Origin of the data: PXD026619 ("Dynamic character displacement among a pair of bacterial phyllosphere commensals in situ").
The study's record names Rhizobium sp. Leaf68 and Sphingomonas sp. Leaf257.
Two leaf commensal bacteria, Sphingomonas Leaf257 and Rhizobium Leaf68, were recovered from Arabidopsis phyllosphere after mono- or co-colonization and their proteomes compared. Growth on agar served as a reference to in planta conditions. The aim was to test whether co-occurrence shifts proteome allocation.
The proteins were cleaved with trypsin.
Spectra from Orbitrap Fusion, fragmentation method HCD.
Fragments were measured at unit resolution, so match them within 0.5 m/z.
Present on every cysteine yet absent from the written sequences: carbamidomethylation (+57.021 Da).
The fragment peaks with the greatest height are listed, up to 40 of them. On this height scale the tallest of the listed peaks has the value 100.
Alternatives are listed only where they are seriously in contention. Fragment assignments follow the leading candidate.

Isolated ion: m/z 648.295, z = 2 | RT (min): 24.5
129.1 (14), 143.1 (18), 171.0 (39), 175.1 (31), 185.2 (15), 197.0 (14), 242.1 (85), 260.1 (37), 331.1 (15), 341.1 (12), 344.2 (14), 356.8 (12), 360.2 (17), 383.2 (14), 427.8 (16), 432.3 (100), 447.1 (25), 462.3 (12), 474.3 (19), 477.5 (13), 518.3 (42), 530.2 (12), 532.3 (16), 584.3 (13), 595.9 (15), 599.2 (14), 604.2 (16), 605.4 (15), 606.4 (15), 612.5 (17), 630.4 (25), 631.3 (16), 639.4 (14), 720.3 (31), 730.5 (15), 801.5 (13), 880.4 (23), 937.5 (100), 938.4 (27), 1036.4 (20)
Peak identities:
* 175.1 = y1
* 360.2 = y3
* 447.1 = y4
* 518.3 = y5
* 720.3 = y7
* 880.4 = y8
* 937.5 = y9
* 1036.4 = y10
* 260.1 = b3
* 595.9 = y12-H2O²⁺
* 171.0 = b2-H2O
* 242.1 = b3-H2O
* 341.1 = b4-H2O
* 331.1 = a4
* 639.4 = p-H2O²⁺
* 938.4 = y9 isotope
Best match: STAVGCAMASNAR
Probability: 99%
Intensity explained: 54%